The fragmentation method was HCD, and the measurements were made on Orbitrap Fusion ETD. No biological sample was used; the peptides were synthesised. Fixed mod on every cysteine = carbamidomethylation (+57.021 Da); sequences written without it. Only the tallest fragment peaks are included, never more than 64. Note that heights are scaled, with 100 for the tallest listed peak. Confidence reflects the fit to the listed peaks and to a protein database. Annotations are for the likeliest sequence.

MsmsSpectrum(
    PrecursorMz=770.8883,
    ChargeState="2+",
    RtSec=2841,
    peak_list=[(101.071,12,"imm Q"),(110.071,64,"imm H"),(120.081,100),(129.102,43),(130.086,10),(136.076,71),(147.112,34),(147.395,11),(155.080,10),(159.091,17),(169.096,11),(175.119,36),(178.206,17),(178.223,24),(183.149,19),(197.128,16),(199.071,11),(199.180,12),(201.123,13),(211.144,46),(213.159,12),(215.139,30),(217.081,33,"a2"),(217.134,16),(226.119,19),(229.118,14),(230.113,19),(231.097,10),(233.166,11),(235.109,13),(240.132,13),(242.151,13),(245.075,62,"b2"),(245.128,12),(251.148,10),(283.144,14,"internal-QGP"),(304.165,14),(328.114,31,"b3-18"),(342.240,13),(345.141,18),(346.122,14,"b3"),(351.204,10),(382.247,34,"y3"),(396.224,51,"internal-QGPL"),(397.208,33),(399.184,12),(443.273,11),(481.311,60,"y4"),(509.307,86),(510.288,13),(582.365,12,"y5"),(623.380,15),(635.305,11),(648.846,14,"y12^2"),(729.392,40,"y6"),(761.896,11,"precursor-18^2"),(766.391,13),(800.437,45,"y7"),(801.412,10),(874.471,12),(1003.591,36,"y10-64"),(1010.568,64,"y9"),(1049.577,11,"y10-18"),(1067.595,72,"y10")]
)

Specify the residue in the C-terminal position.
Leucine or isoleucine (L/I)

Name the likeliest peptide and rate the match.
- DETQGPLAM[+15.9949]TVHLL [99%]

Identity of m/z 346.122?
The peak at m/z 346.122 belongs to b3, i.e. the first 3 residues (DET), charge 1+.

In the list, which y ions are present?
y3, y4, y5, y6, y7, y9, y10 and y12.

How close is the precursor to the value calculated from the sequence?
The calculated m/z equals 770.8874; accordingly, the error equals +1.1 ppm.

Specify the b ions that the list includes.
b2 and b3.